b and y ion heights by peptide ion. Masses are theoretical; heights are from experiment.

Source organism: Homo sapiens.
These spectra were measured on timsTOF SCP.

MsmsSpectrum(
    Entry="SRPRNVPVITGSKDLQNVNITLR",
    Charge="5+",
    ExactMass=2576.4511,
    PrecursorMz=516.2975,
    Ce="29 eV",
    msms={288.203: (477, "y2"), 389.251: (686, "y3"), 453.767: (942, "b8(2+)"), 502.335: (640, "y4"), 510.309: (651, "b9(2+)"), 616.378: (1000, "y5"), 632.860: (570, "b12(2+)")}
)

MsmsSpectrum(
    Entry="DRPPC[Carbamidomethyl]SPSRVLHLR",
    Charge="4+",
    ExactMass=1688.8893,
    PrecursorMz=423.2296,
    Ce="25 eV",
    msms={272.135: (865, "b2"), 288.203: (742, "y2"), 369.188: (551, "b3"), 425.262: (719, "y3"), 440.777: (854, "y7(2+)"), 489.304: (416, "y8(2+)"), 527.248: (933, "b9(2+)"), 532.820: (652, "y9(2+)"), 538.346: (438, "y4"), 576.783: (607, "b10(2+)"), 612.835: (921, "y10(2+)"), 626.271: (449, "b5"), 637.414: (405, "y5"), 661.362: (1000, "y11(2+)"), 709.888: (225, "y12(2+)")}
)

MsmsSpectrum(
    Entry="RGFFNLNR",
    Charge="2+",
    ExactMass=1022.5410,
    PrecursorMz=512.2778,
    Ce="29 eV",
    msms={289.162: (638, "y2"), 361.198: (1000, "b3"), 402.246: (670, "y3"), 508.267: (691, "b4"), 516.289: (255, "y4"), 622.310: (734, "b5"), 663.357: (553, "y5"), 735.394: (638, "b6"), 810.426: (532, "y6"), 849.437: (1000, "b7"), 867.447: (436, "y7")}
)

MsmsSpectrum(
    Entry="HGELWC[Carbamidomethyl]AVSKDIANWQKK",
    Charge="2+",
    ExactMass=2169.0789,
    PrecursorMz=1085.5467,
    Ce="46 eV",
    msms={324.130: (1000, "b3"), 437.214: (765, "b4"), 589.346: (400, "y4"), 623.294: (739, "b5"), 703.389: (583, "y5"), 774.426: (191, "y6"), 783.324: (226, "b6"), 854.361: (87, "b7"), 887.510: (383, "y7"), 953.430: (226, "b8"), 1217.664: (78, "y10")}
)

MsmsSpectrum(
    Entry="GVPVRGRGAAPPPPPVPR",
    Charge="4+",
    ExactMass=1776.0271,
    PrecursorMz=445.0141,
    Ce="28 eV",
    msms={272.172: (262, "y2"), 371.240: (262, "y3"), 425.754: (771, "b9(2+)"), 461.272: (1000, "b10(2+)"), 468.293: (397, "y4"), 509.799: (369, "b11(2+)"), 558.325: (497, "b12(2+)"), 565.346: (676, "y5"), 566.341: (430, "b6"), 606.354: (564, "y12(2+)"), 662.398: (268, "y6"), 850.501: (56, "b9")}
)

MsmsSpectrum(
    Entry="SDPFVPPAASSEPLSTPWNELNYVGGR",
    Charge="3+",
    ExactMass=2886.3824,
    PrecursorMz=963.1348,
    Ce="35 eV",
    msms={289.162: (237, "y3"), 300.119: (176, "b3"), 388.230: (166, "y4"), 447.187: (634, "b4"), 511.257: (121, "y9(2+)"), 546.256: (1000, "b5"), 551.294: (53, "y5"), 643.309: (79, "b6"), 652.823: (516, "y11(2+)"), 665.337: (58, "y6"), 703.347: (221, "y12(2+)"), 746.863: (155, "y13(2+)"), 778.421: (100, "y7"), 811.398: (87, "b8"), 851.931: (290, "y15(2+)"), 882.436: (63, "b9"), 907.463: (134, "y8"), 1003.484: (108, "y18(2+)"), 1021.506: (158, "y9"), 1056.500: (61, "b11"), 1171.574: (124, "y22(2+)"), 1207.585: (168, "y10"), 1304.638: (76, "y11")}
)

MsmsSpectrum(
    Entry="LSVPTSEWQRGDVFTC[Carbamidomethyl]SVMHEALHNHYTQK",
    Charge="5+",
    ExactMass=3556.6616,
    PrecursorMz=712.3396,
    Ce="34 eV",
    msms={201.123: (286, "b2"), 275.171: (360, "y2"), 300.192: (238, "b3"), 376.219: (820, "y3"), 395.696: (471, "y6(2+)"), 397.245: (317, "b4"), 464.225: (598, "y7(2+)"), 520.767: (317, "y8(2+)"), 539.282: (1000, "y4"), 556.286: (323, "y9(2+)"), 585.324: (254, "b6"), 620.807: (497, "y10(2+)"), 621.317: (428, "b11(2+)"), 676.341: (661, "y5"), 689.337: (720, "y11(2+)"), 714.367: (254, "b7"), 728.365: (317, "b13(2+)"), 754.857: (524, "y12(2+)"), 790.384: (625, "y6"), 801.899: (444, "b14(2+)"), 804.391: (508, "y13(2+)"), 847.907: (550, "y14(2+)"), 852.423: (206, "b15(2+)"), 900.446: (212, "b8"), 927.443: (614, "y7"), 927.922: (302, "y15(2+)"), 932.438: (143, "b16(2+)"), 975.954: (407, "b17(2+)"), 978.446: (275, "y16(2+)"), 1025.489: (243, "b18(2+)"), 1040.527: (550, "y8"), 1051.980: (333, "y17(2+)"), 1101.515: (217, "y18(2+)"), 1111.564: (238, "y9"), 1159.028: (339, "y19(2+)"), 1187.539: (127, "y20(2+)"), 1240.607: (132, "y10"), 1241.627: (328, "b11"), 1377.666: (69, "y11"), 1384.650: (53, "b24(2+)")}
)

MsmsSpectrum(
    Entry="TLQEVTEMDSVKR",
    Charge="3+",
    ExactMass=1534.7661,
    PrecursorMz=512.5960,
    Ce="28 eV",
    msms={245.161: (691, "y4(2+)"), 303.214: (728, "y2"), 343.198: (382, "b3"), 402.282: (1000, "y3"), 432.716: (566, "y7(2+)"), 483.240: (529, "y8(2+)"), 489.314: (956, "y4"), 532.774: (353, "y9(2+)"), 571.309: (471, "b5"), 597.295: (390, "y10(2+)"), 604.341: (390, "y5"), 661.324: (971, "y11(2+)"), 735.382: (132, "y6"), 864.424: (448, "y7"), 965.472: (412, "y8"), 1064.541: (302, "y9"), 1193.583: (147, "y10")}
)

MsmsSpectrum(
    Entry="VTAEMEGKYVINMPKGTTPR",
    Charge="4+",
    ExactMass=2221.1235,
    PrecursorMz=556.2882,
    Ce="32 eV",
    msms={272.172: (350, "y2"), 330.195: (686, "y6(2+)"), 378.722: (379, "y7(2+)"), 444.242: (521, "y8(2+)"), 474.267: (428, "y4"), 531.289: (200, "y5"), 659.383: (164, "y6"), 668.334: (829, "b12(2+)"), 688.871: (214, "y12(2+)"), 756.436: (1000, "y7"), 781.430: (721, "y14(2+)"), 845.951: (286, "y15(2+)"), 1001.520: (286, "y9")}
)

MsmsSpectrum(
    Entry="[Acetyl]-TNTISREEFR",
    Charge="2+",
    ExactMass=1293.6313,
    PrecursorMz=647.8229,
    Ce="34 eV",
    msms={258.108: (889, "b2"), 322.187: (1000, "y2"), 715.373: (444, "b6"), 973.458: (247, "b8"), 1037.537: (56, "y8")}
)

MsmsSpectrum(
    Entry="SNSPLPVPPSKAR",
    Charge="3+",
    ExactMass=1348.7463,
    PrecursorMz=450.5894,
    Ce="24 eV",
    msms={279.672: (324, "y5(2+)"), 289.114: (329, "b3"), 328.198: (895, "y6(2+)"), 374.251: (210, "y3"), 386.167: (119, "b4"), 426.259: (658, "y8(2+)"), 461.283: (169, "y4"), 482.801: (251, "y9(2+)"), 499.251: (224, "b5"), 531.327: (352, "y10(2+)"), 558.336: (173, "y5"), 574.843: (96, "y11(2+)"), 596.304: (215, "b6"), 655.389: (1000, "y6"), 695.372: (151, "b7"), 851.510: (375, "y8")}
)

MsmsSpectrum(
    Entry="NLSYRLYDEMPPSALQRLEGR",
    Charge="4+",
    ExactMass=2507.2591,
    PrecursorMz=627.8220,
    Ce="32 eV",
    msms={315.166: (390, "b3"), 315.688: (367, "y5(2+)"), 361.183: (193, "y3"), 379.717: (454, "y6(2+)"), 436.259: (339, "y7(2+)"), 471.778: (326, "y8(2+)"), 515.294: (390, "y9(2+)"), 563.820: (463, "y10(2+)"), 612.346: (1000, "y11(2+)"), 630.368: (239, "y5"), 634.331: (266, "b5"), 677.867: (303, "y12(2+)"), 740.350: (284, "b12(2+)"), 742.388: (312, "y13(2+)"), 747.415: (326, "b6"), 799.901: (156, "y14(2+)"), 819.385: (229, "b14(2+)"), 881.433: (248, "y15(2+)"), 910.478: (50, "b7"), 937.975: (275, "y16(2+)"), 1025.505: (179, "b8"), 1126.633: (96, "y10"), 1154.548: (151, "b9")}
)

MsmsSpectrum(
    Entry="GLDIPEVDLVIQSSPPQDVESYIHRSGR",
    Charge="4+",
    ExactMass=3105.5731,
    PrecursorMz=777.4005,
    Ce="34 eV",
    msms={286.140: (1000, "b3"), 399.224: (369, "b4"), 496.277: (432, "b5"), 552.781: (567, "y9(2+)"), 602.315: (703, "y10(2+)"), 612.332: (613, "y5"), 772.384: (856, "y13(2+)"), 820.911: (333, "y14(2+)"), 839.415: (333, "b8"), 864.427: (414, "y15(2+)"), 907.943: (595, "y16(2+)"), 971.972: (487, "y17(2+)"), 1028.514: (450, "y18(2+)"), 1051.567: (171, "b10"), 1078.048: (648, "y19(2+)"), 1164.651: (216, "b11")}
)

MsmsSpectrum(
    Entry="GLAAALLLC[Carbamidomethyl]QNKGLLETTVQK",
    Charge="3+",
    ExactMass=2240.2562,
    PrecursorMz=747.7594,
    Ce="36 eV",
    msms={242.150: (427, "b3"), 275.171: (567, "y2"), 313.187: (1000, "b4"), 353.193: (268, "y6(2+)"), 374.240: (317, "y3"), 384.224: (378, "b5"), 466.277: (360, "y8(2+)"), 497.308: (415, "b6"), 558.835: (665, "y10(2+)"), 576.335: (329, "y5"), 610.392: (226, "b7"), 615.856: (366, "y11(2+)"), 705.378: (244, "y6"), 712.408: (305, "b14(2+)"), 723.476: (219, "b8"), 759.901: (384, "y13(2+)"), 816.443: (463, "y14(2+)"), 818.462: (323, "y7"), 833.471: (408, "b16(2+)"), 872.985: (317, "y15(2+)"), 929.527: (79, "y16(2+)"), 965.046: (469, "y17(2+)"), 1000.564: (469, "y18(2+)"), 1036.083: (311, "y19(2+)")}
)